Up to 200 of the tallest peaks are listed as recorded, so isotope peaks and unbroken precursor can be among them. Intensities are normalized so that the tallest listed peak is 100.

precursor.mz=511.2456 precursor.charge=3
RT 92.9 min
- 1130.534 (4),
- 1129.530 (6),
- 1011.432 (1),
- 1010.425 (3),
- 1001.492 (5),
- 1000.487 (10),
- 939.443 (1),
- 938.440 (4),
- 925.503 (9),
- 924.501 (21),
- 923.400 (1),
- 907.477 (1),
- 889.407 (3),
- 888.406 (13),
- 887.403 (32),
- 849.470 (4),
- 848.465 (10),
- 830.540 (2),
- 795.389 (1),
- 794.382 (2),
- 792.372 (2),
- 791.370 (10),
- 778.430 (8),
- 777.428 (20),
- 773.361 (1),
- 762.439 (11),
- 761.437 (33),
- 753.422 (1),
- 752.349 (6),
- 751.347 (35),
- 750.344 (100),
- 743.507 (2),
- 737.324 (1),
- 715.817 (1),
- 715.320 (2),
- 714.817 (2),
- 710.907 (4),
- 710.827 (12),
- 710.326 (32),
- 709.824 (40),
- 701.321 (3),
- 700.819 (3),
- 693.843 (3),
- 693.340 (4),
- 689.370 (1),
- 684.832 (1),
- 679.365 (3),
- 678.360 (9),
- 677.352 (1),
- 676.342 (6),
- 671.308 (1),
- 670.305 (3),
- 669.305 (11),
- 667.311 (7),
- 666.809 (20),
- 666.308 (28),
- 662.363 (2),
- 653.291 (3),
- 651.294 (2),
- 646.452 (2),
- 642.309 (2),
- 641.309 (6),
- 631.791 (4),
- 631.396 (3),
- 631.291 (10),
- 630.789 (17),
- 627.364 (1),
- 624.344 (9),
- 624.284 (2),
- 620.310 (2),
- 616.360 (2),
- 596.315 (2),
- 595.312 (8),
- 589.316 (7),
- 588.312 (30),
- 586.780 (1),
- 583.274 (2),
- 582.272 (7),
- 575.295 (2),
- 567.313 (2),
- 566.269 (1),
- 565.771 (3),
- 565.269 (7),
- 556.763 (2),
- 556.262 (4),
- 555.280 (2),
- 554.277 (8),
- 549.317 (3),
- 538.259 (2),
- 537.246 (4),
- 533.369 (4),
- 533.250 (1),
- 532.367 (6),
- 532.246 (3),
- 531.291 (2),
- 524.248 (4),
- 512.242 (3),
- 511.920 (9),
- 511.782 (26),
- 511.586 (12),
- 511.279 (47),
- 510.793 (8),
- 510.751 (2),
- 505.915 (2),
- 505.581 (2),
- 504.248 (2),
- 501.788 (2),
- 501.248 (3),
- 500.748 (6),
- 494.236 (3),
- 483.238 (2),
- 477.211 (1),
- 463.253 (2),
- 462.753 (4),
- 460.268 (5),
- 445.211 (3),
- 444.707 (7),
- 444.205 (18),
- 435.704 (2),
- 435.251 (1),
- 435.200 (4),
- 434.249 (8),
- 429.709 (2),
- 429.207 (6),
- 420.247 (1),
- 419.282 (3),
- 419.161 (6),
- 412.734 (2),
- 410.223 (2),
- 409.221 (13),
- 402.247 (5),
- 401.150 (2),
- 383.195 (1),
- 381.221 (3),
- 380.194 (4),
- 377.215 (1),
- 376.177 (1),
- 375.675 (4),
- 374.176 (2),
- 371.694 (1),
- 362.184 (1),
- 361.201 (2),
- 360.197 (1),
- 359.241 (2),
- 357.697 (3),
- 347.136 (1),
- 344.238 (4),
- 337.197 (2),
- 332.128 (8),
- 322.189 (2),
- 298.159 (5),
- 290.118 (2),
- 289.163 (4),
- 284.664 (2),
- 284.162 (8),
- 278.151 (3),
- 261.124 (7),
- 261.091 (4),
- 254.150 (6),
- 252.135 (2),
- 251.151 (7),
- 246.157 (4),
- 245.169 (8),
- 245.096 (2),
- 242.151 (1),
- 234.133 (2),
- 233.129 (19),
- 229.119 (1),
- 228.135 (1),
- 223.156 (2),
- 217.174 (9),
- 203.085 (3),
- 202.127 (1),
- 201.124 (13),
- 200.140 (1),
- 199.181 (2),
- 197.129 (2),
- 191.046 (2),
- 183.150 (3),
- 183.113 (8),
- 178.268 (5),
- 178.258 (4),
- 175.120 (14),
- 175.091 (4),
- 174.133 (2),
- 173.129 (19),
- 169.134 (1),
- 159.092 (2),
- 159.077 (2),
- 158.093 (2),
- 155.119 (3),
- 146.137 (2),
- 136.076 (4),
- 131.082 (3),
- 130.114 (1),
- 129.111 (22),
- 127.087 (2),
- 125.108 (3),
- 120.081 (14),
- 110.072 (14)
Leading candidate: LSAMELHPEDYAR (99%)
Matched intensity: 49% | Backbone bonds with an ion: 12 of 12 | Protein: Ribosomal RNA large subunit methyltransferase J (rlmJ, Q2KA50) | Position in protein: 116-128 | Protein's organism: Rhizobium etli | Residues the ladder does not order: none
Matched peaks: [(175.120, "y1"), (246.157, "y2"), (409.221, "y3"), (524.248, "y4"), (653.291, "y5"), (750.344, "y6"), (375.675, "y6^2+"), (887.403, "y7"), (444.205, "y7^2+"), (1000.487, "y8"), (500.748, "y8^2+"), (1129.530, "y9"), (565.269, "y9^2+"), (630.789, "y10^2+"), (666.308, "y11^2+"), (709.824, "y12^2+"), (201.124, "b2"), (532.246, "b5"), (158.093, "y1-NH3"), (435.200, "y7-H2O^2+"), (556.262, "y9-H2O^2+"), (700.819, "y12-H2O^2+"), (183.113, "b2-H2O"), (254.150, "b3-H2O"), (173.129, "a2"), (504.248, "a5"), (131.082, "internal SA-CO"), (159.077, "internal SA"), (175.091, "internal AM-CO"), (203.085, "internal AM"), (223.156, "internal LH-CO"), (251.151, "internal LH"), (261.091, "internal ME"), (290.118, "internal SAM"), (332.128, "internal AME"), (362.184, "internal ELH-H2O"), (374.176, "internal MEL"), (380.194, "internal ELH"), (419.161, "internal SAME"), (445.211, "internal AMEL"), (110.072, "imm. H"), (136.076, "imm. Y"), (174.133, "a2 13C"), (202.127, "b2 13C"), (376.177, "y6^2+ 13C"), (410.223, "y3 13C"), (435.704, "y7-H2O^2+ 13C"), (444.707, "y7^2+ 13C"), (501.248, "y8^2+ 13C"), (533.250, "b5 13C"), (556.763, "y9-H2O^2+ 13C"), (565.771, "y9^2+ 13C"), (566.269, "y9^2+ 13C2"), (631.291, "y10^2+ 13C"), (631.791, "y10^2+ 13C2"), (666.809, "y11^2+ 13C"), (667.311, "y11^2+ 13C2"), (701.321, "y12-H2O^2+ 13C"), (710.326, "y12^2+ 13C"), (710.827, "y12^2+ 13C2"), (751.347, "y6 13C"), (752.349, "y6 13C2"), (888.406, "y7 13C"), (889.407, "y7 13C2"), (1001.492, "y8 13C"), (1130.534, "y9 13C")]

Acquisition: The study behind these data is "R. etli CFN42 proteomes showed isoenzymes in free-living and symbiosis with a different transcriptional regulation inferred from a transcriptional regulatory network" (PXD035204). The sample was prepared from Rhizobium etli CFN 42. Experimental condition: strain: CFN42; material: free-living cells; setting: free-living culture; time: 6 h growth; medium: minimal medium with ammonium chloride and succinate. The sample was digested using trypsin. The instrument was LTQ, and the fragmentation method was HCD.